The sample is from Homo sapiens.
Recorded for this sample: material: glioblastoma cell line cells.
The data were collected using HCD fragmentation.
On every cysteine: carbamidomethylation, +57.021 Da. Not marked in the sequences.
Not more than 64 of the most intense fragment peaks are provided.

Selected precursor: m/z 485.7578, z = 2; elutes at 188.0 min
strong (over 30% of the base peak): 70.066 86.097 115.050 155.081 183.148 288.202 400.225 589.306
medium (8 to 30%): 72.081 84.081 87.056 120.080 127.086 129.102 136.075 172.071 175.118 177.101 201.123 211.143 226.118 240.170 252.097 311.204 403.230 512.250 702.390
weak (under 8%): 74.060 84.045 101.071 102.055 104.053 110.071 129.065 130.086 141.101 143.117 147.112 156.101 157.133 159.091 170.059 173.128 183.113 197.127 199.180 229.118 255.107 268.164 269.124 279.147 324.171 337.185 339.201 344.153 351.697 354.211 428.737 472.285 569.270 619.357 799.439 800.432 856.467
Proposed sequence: (carb)-AGPIWDLR
Confidence: very strong
Mods: carbamylation on the N-terminus; Calculated monoisotopic mass: 969.5032 Da; Precursor error: -2.2 ppm; Neutral mass: 969.501 Da; Residues whose order the peaks leave open: none
Peaks accounted for: 70.066 imm(P); 86.097 imm(L/I); 87.056 a_1; 115.050 b_1; 127.086 int GP-CO; 155.081 int GP; 159.091 imm(W); 172.071 b_2; 175.118 y_1; 183.148 int PI-CO; 201.123 int DL-CO; 211.143 int PI; 229.118 int DL; 268.164 int GPI; 269.124 b_3; 288.202 y_2; 351.697 y_5++; 400.225 y_6++; 403.230 y_3; 428.737 y_7++; 512.250 int PIWD; 589.306 y_4; 702.390 y_5; 799.439 y_6; 856.467 y_7